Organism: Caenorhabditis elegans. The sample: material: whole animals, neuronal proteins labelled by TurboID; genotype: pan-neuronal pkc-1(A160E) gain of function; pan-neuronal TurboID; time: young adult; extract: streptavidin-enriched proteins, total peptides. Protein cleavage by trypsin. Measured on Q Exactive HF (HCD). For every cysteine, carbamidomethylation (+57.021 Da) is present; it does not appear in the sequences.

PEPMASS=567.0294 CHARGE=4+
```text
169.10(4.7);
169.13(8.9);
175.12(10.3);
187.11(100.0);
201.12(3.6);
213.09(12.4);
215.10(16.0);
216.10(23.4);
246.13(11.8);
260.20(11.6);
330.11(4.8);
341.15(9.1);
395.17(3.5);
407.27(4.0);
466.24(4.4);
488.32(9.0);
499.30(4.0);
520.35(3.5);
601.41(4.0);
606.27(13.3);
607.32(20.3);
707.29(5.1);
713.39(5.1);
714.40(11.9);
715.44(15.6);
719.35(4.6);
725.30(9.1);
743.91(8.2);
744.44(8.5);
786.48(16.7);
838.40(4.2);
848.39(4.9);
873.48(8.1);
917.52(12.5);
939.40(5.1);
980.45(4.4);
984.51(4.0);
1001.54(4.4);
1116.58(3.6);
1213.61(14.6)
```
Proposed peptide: DVEQHGICLPDQESHLFLK
P(correct): 0.99
PTMs: only the fixed ones
Chemical formula: C99H153N27O32S
Monoisotopic mass: 2264.0896 Da
Matched intensity: 53%
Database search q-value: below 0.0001
Protein match: Calponin-homology (CH) domain-containing protein (fln-1, U4PBJ9)
Measured neutral mass: 2264.088 Da
Explained peaks: 187.11 a2, 213.09 int. PD, 215.10 b2, 260.20 y2, 341.15 int. PDQ, 395.17 int. EQH, 407.27 y3, 520.35 y4, 607.32 y10^2, 744.44 y6, 873.48 y7, 939.40 b8, 984.51 y8-17, 1001.54 y8, 1116.58 y9, 1213.61 y10